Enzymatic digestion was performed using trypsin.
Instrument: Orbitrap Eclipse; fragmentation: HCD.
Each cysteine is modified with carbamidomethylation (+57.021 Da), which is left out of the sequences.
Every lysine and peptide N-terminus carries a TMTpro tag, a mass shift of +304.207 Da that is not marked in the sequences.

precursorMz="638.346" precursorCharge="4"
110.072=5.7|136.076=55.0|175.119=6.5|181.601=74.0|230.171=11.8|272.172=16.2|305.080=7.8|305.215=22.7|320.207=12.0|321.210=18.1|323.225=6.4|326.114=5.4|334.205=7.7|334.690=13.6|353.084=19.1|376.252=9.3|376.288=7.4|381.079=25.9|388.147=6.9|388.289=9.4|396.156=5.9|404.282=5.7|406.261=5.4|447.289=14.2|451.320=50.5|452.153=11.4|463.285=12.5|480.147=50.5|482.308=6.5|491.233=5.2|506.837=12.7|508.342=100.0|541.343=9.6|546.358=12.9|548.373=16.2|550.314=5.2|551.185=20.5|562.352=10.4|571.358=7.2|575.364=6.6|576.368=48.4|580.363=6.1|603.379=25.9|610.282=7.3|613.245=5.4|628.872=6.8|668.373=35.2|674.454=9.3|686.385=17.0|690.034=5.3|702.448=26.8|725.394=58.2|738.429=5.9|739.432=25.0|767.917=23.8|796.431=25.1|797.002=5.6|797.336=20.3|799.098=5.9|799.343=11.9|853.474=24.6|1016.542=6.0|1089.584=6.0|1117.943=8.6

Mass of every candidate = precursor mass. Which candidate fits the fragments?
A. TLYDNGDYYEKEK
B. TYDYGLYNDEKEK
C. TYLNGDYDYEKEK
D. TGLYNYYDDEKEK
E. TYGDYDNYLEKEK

Option D. Matched b and y ions: 5 for A, 6 for B, 6 for C, 13 for D and 5 for E.

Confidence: 99%
Assigned peaks:
- 451.320: y1
- 580.363: y2
- 506.837: y3²⁺
- 571.358: y4²⁺
- 628.872: y5²⁺
- 686.385: y6²⁺
- 767.917: y7²⁺
- 406.261: b1
- 463.285: b2
- 576.368: b3
- 739.432: b4
- 853.474: b5
- 1016.542: b6
- 562.352: y2-H2O
- 548.373: a3
- 136.076: imm. Y
- 305.215: whole tag